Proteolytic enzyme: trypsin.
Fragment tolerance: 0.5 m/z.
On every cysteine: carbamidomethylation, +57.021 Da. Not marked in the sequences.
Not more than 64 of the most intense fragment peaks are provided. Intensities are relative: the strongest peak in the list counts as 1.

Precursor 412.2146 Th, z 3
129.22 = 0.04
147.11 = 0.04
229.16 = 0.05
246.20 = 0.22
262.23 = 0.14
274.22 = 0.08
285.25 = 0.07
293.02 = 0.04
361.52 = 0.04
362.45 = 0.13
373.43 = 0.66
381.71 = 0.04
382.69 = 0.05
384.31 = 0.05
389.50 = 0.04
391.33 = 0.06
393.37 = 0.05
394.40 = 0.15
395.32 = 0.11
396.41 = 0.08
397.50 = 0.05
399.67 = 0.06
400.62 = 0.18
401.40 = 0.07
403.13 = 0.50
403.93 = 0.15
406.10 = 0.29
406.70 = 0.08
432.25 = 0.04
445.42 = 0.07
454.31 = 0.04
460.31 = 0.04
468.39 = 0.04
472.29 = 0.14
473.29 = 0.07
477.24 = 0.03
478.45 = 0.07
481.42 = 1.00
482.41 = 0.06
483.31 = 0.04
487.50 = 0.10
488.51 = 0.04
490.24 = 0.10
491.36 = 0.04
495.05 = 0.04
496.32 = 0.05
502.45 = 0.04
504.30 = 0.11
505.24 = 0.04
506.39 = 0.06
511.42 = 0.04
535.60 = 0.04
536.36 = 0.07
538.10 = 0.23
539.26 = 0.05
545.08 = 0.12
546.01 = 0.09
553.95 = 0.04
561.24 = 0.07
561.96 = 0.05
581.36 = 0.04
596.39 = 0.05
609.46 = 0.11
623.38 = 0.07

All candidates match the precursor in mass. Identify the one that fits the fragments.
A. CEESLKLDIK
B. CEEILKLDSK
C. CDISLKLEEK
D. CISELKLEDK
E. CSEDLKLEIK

D (CISELKLEDK). Ion types: b and y; matched: 6 for A, 4 for B, 4 for C, 12 for D and 6 for E.

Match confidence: firm
Peak assignments: 481.42 = y8 2+, 373.43 = y6 2+, 538.10 = y9 2+, 246.20 = a2, 262.23 = y2, 472.29 = b4-H2O or y8-H2O 2+, 545.08 = b9 2+, 504.30 = y4, 487.50 = b8 2+, 490.24 = b4, 274.22 = b2, 391.33 = y3, 147.11 = y1, 505.24 = y4 M+1, 491.36 = b4 M+1